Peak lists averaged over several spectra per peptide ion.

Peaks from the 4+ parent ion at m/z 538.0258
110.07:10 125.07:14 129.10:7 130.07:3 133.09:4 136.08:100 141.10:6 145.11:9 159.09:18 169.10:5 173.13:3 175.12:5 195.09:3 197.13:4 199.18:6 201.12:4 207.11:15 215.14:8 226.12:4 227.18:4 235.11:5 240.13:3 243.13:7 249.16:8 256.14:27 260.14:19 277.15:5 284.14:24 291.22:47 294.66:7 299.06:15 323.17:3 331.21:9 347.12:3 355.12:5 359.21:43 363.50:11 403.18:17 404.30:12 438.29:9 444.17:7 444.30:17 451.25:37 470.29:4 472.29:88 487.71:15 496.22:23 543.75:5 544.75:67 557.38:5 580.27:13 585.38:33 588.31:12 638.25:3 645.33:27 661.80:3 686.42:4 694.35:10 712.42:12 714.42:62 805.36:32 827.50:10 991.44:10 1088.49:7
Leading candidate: [iTRAQ4plex]-DVLIEIYAPWC[Carbamidomethyl]GHC[Carbamidomethyl]K[iTRAQ4plex] (prob. 99%)
Formula: C92[13C]6H149N23[15N]2O25S2 | Matched intensity: 88% | Residues whose order the peaks leave open: none
Fragment matches: 291.22 [y1] | 451.25 [y2] | 588.31 [y3] | 294.66 [y3++] | 645.33 [y4] | 323.17 [y4++] | 805.36 [y5] | 403.18 [y5++] | 991.44 [y6] | 496.22 [y6++] | 1088.49 [y7] | 544.75 [y7++] | 363.50 [y7+++] | 580.27 [y8++] | 661.80 [y9++] | 260.14 [b1] | 359.21 [b2] | 472.29 [b3] | 585.38 [b4] | 714.42 [b5] | 827.50 [b6] | 487.71 [y6-NH3++] | 331.21 [a2] | 444.30 [a3] | 557.38 [a4] | 686.42 [a5] | 141.10 [internal AP-CO] | 169.10 [internal AP] | 195.09 [internal GH] | 199.18 [internal LI-CO] | 207.11 [internal YA-CO] | 215.14 [internal IE-CO] | 227.18 [internal LI] | 235.11 [internal YA] | 243.13 [internal IE] | 249.16 [internal IY-CO] | 256.14 [internal PW-CO] | 277.15 [internal IY] | 284.14 [internal PW] | 347.12 [internal WC[Carbamidomethyl]] | 355.12 [internal C[Carbamidomethyl]GH] | 444.17 [internal PWC[Carbamidomethyl]] | 638.25 [internal PWC[Carbamidomethyl]GH] | 110.07 [immonium H] | 136.08 [immonium Y] | 159.09 [immonium W] | 145.11 [intact tag]

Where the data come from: The sample comes from Plasmodium falciparum. Acquired with HCD fragmentation.